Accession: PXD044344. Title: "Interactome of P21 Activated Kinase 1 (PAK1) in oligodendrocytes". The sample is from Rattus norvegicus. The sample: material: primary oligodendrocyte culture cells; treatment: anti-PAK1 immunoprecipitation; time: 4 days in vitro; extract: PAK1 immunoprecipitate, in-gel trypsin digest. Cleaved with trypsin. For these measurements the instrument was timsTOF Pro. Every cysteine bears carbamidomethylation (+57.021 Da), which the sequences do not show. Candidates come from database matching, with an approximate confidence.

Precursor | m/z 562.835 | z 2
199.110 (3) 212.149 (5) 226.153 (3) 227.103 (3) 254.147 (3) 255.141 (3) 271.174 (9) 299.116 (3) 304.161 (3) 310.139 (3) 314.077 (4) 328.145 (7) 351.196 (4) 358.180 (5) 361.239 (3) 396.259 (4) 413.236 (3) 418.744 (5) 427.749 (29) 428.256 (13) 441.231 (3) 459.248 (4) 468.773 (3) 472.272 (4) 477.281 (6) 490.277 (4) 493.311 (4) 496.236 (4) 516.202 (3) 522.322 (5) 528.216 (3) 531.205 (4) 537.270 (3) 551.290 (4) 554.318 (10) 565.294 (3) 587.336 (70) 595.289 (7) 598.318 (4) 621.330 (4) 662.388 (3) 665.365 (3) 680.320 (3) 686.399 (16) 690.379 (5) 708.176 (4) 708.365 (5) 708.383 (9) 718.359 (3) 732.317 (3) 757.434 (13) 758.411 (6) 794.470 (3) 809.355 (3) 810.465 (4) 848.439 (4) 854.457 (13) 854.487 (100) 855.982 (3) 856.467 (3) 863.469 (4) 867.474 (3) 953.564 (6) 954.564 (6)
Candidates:
* (+43.01)-KVPAVPETLK (fairly high, 85%)
Modified residues: carbamylation on the N-terminus | Elemental formula: C51H89N13O15 | Calculated monoisotopic mass: 1123.6601 Da | Matched intensity: 63% | Bond coverage: 7 of 9 | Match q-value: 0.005
Peak assignments:
| m/z | ion |
|---|---|
| 254.147 | b2-NH3 |
| 271.174 | b2 |
| 310.139 | internal PET-H2O |
| 328.145 | internal PET |
| 351.196 | b3-NH3 |
| 361.239 | y3 |
| 418.744 | y8-H2O 2+ |
| 427.749 | y8 2+ |
| 441.231 | internal PETL |
| 468.773 | y9-NH3 2+ |
| 472.272 | y4-H2O |
| 477.281 | y9 2+ |
| 490.277 | y4 |
| 554.318 | precursor-NH3 2+ |
| 587.336 | y5 |
| 686.399 | y6 |
| 757.434 | y7 |
| 848.439 | b8-NH3 |
| 854.487 | y8 |
| 953.564 | y9 |
| 954.564 | y9 isotope |